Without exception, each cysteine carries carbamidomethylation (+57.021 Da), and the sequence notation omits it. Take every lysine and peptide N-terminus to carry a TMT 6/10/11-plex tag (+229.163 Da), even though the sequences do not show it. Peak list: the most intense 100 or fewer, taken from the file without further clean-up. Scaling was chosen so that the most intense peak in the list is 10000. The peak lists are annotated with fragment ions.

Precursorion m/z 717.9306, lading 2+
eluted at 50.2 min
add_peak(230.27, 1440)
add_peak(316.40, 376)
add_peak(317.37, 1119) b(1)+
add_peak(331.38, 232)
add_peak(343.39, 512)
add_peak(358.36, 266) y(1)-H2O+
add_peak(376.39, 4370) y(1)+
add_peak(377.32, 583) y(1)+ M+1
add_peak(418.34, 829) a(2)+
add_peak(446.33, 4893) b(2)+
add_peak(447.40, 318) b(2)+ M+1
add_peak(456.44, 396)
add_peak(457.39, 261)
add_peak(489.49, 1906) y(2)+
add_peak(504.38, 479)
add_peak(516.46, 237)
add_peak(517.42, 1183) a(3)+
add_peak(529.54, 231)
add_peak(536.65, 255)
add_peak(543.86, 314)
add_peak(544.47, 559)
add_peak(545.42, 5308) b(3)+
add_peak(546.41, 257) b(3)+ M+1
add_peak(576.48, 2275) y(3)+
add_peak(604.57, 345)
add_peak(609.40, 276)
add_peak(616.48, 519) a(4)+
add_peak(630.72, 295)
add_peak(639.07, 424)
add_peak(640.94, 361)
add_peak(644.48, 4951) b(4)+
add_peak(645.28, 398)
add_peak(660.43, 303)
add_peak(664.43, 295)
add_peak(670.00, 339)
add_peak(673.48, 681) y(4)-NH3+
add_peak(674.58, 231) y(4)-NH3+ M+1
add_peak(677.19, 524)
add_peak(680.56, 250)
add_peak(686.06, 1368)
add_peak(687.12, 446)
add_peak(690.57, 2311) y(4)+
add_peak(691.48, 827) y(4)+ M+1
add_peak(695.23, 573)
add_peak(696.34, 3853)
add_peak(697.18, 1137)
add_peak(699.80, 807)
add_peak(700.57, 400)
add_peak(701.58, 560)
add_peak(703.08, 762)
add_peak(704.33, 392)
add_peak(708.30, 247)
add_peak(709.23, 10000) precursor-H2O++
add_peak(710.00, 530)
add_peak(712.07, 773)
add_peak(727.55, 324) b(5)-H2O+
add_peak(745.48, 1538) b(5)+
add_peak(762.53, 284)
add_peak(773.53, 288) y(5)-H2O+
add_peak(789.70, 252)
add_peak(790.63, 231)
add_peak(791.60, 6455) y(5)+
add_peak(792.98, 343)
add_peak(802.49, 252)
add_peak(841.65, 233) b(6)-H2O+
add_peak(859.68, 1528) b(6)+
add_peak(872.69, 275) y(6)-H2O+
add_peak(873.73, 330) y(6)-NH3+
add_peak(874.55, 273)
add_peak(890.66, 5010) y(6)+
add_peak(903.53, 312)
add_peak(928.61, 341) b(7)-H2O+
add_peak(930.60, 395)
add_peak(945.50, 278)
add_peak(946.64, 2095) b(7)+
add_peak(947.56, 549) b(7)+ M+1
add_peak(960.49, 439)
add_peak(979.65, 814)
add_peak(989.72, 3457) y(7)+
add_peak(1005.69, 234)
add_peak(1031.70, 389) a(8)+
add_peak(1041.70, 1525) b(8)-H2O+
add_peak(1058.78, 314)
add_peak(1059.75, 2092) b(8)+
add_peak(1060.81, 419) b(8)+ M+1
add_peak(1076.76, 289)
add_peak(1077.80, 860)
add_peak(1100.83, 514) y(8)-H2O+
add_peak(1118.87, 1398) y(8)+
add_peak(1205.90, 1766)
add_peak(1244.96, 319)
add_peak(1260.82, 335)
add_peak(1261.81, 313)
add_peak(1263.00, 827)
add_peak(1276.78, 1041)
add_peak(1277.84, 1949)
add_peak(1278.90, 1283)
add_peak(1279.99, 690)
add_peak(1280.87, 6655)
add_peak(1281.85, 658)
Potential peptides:
1) SEVVTNSLK | secure
Modified residues: only the fixed ones; Elemental formula: C57[13C]8H113N13[15N]2O20; Error: -2.0 ppm; Share of listed intensity explained: 63%; Protein match: Titin (Ttn, A2ASS6); Protein's organism: Mus musculus; Specificity: one end was not made by the enzyme; Order taken from the database: none

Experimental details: Sample species: Mus musculus. Cross-sectional aging study of hearts from genetically diverse Diversity Outbred mice at 6, 12 and 18 months of age, combining transcriptome and TMT proteome data to find age-related changes and genetic loci modulating them. Ten mice of mixed age and sex were labelled per TMT 10-plex batch, and each batch was fractionated. Experimental condition: strain: Diversity Outbred; material: heart; mixed in run: 10 mice of ages 6, 12 and 18 months, both sexes. Digest: trypsin. Acquired on Orbitrap Fusion with CID. Fragment tolerance: 0.5 m/z.